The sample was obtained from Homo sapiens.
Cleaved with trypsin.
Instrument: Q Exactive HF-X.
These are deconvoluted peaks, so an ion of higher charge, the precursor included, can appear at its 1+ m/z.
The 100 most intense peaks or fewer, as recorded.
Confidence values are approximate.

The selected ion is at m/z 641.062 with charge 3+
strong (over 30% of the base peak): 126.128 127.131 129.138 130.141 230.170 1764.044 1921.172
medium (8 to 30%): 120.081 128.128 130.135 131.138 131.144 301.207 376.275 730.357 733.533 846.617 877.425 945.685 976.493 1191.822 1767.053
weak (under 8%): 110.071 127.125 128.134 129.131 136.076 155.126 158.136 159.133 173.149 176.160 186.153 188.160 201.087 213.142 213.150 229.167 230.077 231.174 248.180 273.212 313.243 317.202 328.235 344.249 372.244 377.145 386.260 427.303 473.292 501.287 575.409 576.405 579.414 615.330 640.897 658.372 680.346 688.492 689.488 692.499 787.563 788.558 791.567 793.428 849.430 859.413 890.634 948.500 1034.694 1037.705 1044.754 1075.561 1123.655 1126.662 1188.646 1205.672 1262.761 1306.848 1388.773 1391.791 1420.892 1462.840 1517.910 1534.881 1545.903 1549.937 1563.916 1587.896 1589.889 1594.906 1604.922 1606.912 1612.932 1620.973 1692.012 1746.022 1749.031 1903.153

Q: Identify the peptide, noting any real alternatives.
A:
#1 [TMT6plex]-AAENDFVVLK[TMT6plex]K[TMT6plex] (prob. 99%)

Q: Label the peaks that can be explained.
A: y1 = 376.28; y2 = 733.53; y3 = 846.62; y4 = 945.69; y5 = 1044.75; y6 = 1191.82; y7 = 1306.85; y8 = 1420.89; y9 = 1549.94; y10 = 1620.97; b1 = 301.21; b2 = 372.24; b3 = 501.29; b4 = 615.33; b5 = 730.36; b6 = 877.43; b7 = 976.49; b8 = 1075.56; b9 = 1188.65; b10 = 1545.90; b6-H2O = 859.41; a1 = 273.21; a2 = 344.25; a3 = 473.29; a6 = 849.43; a7 = 948.50; a10 = 1517.91; precursor = 1921.17; int. NDF = 377.15; immonium F = 120.08; cleaved tag = 230.17; reporter = 126.13; reporter = 127.13; reporter = 127.13; reporter = 128.13; reporter = 128.13; reporter = 129.13; reporter = 129.14; reporter = 130.14; reporter = 130.14; reporter = 131.14; reporter = 131.14; cleaved tag isotope = 231.17